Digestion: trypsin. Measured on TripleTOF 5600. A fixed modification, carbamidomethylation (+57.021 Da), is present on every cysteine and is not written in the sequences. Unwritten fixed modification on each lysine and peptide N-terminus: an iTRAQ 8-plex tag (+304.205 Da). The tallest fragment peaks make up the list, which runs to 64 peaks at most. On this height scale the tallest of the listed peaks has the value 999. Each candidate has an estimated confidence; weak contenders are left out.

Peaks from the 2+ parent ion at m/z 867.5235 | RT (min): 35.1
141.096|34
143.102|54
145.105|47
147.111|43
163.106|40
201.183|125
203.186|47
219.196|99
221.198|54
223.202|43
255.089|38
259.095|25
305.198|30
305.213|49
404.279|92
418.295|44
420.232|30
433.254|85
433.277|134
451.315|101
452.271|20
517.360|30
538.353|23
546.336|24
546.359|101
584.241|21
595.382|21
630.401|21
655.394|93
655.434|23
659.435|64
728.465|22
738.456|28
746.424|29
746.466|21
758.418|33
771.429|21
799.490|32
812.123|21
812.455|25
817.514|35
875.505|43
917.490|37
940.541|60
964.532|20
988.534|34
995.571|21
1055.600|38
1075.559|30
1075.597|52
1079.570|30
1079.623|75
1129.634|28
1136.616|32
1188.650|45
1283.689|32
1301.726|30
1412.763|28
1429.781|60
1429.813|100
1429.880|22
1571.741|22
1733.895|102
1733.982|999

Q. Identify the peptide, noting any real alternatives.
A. QLISAFDGFK
Match probability: 0.99

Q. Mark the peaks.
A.
cleaved tag 305.213
b1 433.277
y1 451.315
b2 546.359
y3 655.394
b3 659.435
b4-H2O 728.465
b4 746.466
b5-H2O 799.490
b5 817.514
y5 917.490
y6 988.534
y7 1075.559
b8 1136.616
y8 1188.650
b9 1283.689
y9 1301.726
parent 1733.982

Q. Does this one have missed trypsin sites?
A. Zero missed sites.

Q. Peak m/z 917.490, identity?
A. The ion observed at m/z 917.490 is y5. It represents the last 5 residues (FDGFK), charge 1+.